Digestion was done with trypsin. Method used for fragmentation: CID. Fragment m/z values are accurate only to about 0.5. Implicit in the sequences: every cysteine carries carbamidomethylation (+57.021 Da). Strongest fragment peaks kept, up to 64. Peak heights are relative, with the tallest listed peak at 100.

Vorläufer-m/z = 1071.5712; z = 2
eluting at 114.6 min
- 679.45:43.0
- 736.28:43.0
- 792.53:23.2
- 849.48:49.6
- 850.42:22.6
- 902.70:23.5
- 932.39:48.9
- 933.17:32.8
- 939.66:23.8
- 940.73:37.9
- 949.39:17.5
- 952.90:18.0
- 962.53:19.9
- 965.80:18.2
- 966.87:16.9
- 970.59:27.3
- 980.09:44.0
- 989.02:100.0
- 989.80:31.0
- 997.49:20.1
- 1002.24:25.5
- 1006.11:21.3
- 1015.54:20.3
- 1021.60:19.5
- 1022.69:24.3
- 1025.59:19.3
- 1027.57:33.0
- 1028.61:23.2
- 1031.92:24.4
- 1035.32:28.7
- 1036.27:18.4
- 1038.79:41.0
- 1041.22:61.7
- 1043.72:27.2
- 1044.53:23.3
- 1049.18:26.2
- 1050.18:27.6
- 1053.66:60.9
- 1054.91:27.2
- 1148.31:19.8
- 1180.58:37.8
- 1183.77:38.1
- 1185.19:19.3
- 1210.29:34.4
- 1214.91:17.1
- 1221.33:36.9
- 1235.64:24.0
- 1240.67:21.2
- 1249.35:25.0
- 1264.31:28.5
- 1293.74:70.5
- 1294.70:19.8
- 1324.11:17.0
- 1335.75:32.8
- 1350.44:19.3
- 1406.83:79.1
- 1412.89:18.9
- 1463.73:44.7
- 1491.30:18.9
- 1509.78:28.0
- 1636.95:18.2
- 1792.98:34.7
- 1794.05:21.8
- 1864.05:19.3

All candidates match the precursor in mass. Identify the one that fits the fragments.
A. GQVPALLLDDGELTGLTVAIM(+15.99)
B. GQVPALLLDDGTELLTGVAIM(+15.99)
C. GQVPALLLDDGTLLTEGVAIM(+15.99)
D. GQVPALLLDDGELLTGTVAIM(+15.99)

C, peptide GQVPALLLDDGTLLTEGVAIM(+15.99). The number of matched b and y ions is 8 for A, 11 for B, 15 for C and 8 for D.

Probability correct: 99%
What each peak is:
679.45: b(7)
736.28: y(7)
792.53: b(8)
849.48: y(8)
850.42: y(8) iso1
962.53: y(9)
1022.69: b(10)
1180.58: b(12)
1235.64: y(12)
1293.74: b(13)
1294.70: b(13) iso1
1406.83: b(14)
1463.73: y(14)
1636.95: b(16)
1792.98: b(18)
1794.05: b(18) iso1
1864.05: b(19)